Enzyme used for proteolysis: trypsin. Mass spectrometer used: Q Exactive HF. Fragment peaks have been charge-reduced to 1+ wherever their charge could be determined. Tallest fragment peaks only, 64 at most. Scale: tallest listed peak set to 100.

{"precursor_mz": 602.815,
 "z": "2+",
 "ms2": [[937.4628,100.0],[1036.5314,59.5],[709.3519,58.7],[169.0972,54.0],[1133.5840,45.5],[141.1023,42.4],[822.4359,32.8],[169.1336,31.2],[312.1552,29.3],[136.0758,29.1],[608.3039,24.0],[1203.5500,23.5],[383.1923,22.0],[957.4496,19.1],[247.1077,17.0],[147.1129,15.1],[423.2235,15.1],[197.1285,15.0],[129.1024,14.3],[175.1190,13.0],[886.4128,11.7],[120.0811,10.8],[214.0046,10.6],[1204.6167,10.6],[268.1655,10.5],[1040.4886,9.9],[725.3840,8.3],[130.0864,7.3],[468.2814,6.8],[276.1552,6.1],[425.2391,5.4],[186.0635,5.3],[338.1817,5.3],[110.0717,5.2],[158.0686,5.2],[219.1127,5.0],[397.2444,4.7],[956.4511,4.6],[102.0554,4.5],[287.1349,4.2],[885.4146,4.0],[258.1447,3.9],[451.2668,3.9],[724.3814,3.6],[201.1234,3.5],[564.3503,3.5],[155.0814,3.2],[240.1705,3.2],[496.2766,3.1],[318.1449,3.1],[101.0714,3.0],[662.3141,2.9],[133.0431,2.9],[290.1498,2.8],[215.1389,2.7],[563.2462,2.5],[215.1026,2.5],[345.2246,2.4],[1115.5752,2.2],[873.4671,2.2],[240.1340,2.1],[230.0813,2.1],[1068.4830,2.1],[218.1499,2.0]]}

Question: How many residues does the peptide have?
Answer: It has 11 residues.

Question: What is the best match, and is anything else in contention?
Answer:
* APVDITGQFEK 0.99

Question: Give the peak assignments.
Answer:
  101.07 imm. Q
  102.06 imm. E
  120.08 imm. F
  129.10 y1-H2O
  130.09 y1-NH3
  141.10 a2
  147.11 y1
  169.10 b2
  169.13 int. PV-CO
  197.13 int. PV
  215.10 int. VD
  215.14 int. IT
  240.17 a3
  258.14 y2-H2O
  268.17 b3
  276.16 y2
  287.13 int. TGQ
  312.16 int. PVD
  383.19 b4
  423.22 y3
  425.24 int. PVDI
  468.28 a5
  496.28 b5
  608.30 y5
  709.35 y6
  822.44 y7
  937.46 y8
  1036.53 y9
  1115.58 y10-H2O
  1133.58 y10
  1204.62 precursor